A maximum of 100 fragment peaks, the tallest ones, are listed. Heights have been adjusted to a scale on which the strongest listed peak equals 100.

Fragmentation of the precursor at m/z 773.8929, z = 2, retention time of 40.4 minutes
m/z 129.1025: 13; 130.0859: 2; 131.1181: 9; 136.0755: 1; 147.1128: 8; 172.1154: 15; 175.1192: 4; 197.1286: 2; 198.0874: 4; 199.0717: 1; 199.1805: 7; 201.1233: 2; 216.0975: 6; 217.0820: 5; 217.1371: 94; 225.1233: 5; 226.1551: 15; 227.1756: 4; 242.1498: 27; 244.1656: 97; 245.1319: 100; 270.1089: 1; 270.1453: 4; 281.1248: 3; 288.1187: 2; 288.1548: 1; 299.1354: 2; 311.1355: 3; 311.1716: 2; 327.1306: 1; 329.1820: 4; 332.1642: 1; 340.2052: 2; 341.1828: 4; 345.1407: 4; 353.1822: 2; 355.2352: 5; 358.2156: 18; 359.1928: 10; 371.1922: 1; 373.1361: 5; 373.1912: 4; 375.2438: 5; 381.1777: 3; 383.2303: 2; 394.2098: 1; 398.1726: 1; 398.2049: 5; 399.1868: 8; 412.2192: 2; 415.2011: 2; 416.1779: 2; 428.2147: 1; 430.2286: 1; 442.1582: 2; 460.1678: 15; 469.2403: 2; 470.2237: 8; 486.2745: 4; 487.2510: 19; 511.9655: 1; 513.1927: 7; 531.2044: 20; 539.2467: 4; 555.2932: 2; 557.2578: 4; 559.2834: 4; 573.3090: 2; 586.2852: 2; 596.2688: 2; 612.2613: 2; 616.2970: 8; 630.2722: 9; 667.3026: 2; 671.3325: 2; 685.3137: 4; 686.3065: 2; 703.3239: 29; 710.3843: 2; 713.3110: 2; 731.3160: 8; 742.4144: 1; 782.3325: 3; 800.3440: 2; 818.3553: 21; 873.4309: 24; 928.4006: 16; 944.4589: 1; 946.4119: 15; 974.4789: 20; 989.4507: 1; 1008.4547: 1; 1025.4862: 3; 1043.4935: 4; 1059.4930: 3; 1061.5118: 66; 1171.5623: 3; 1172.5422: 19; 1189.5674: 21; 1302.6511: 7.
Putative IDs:
#1 MLIQSTVASEGADPK (prob. 75%)
Peak assignments:
m/z 147.1128: y(1)
m/z 244.1656: y(2)
m/z 359.1928: y(3)
m/z 430.2286: y(4)
m/z 487.2510: y(5)
m/z 616.2970: y(6)
m/z 703.3239: y(7)
m/z 873.4309: y(9)
m/z 974.4789: y(10)
m/z 1061.5118: y(11)
m/z 1189.5674: y(12)
m/z 1302.6511: y(13)
m/z 245.1319: b(2)
m/z 358.2156: b(3)
m/z 486.2745: b(4)
m/z 573.3090: b(5)
m/z 129.1025: y(1)-H2O
m/z 130.0859: y(1)-NH3
m/z 226.1551: y(2)-H2O
m/z 341.1828: y(3)-H2O
m/z 412.2192: y(4)-H2O
m/z 470.2237: y(5)-NH3
m/z 685.3137: y(7)-H2O
m/z 428.2147: y(9)-H2O(2+)
m/z 1172.5422: y(12)-NH3
m/z 586.2852: y(12)-H2O(2+)
m/z 340.2052: b(3)-H2O
m/z 555.2932: b(5)-H2O
m/z 1171.5623: b(12)-NH3
m/z 217.1371: a(2)
m/z 198.0874: int QS-H2O
m/z 199.0717: int SE-H2O
m/z 199.1805: int LI-CO
m/z 201.1233: int TV
m/z 216.0975: int QS
m/z 217.0820: int SE
m/z 227.1756: int LI
m/z 242.1498: int IQ
m/z 270.1089: int ASE-H2O
m/z 270.1453: int STV-H2O
m/z 288.1187: int ASE
m/z 288.1548: int STV
m/z 311.1716: int IQS-H2O
m/z 329.1820: int IQS
m/z 345.1407: int ASEG
m/z 355.2352: int LIQ
m/z 373.1361: int EGAD

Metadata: Sample species: Schistosoma mansoni. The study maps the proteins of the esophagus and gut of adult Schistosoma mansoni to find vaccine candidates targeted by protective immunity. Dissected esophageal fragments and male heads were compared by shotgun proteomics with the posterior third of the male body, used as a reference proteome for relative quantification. Conditions of this sample: material: esophageal fragment; time: adult, 45 days after mouse infection. Cleaved with trypsin.